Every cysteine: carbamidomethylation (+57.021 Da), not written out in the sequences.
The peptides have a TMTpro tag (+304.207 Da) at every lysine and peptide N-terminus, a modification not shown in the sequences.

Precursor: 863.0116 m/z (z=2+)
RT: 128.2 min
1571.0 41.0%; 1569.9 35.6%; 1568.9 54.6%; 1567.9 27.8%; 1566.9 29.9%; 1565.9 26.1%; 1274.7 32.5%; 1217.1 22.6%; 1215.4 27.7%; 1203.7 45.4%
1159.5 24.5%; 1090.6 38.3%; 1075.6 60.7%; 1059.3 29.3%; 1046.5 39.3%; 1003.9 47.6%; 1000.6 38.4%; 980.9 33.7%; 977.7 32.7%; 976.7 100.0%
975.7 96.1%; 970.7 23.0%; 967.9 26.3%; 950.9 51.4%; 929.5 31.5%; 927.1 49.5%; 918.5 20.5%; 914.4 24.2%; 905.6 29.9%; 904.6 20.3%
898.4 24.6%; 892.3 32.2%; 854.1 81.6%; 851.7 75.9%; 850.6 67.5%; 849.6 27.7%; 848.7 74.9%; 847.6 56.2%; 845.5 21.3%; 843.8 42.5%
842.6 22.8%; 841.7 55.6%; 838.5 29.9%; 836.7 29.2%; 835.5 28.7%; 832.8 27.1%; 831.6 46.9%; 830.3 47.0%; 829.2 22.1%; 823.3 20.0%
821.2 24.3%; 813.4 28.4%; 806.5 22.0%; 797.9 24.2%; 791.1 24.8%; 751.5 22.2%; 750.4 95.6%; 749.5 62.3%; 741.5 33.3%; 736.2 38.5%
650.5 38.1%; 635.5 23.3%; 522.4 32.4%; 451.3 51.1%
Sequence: CGLDLIVQAK
Probability: 0.99
Chemical formula: C64[13C]14H135N15[15N]4O21S; Theoretical neutral mass: 1724.0152 Da; Precursor error: -3.8 ppm; Backbone bonds with an ion: 6 of 9; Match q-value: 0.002; Organism: Homo sapiens
Annotation: y6 at 975.7, b4 at 750.4, parent-H2O 2+ at 854.1, y4 at 749.5, b7 at 1075.6, y1 at 451.3, y8 or b8 at 1203.7, y7 at 1090.6, y3 at 650.5, b9 at 1274.7, y2 at 522.4, a5 at 835.5, b3 at 635.5, b4 13C at 751.5, b5-H2O at 845.5

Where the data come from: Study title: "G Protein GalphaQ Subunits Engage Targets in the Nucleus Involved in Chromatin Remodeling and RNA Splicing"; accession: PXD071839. Sample: Homo sapiens. The sample: strain: HEK293A; material: cells; extract: streptavidin pulldown of biotinylated proteins; multiplexed conditions: Galphaq(Q209L)-TurboID, Galphaq(wild type)-TurboID, TurboID-CaaX control. Protein digestion was performed with trypsin. Spectra were recorded on Orbitrap Fusion using CID fragmentation. MS2 resolution: low (0.5 m/z tolerance).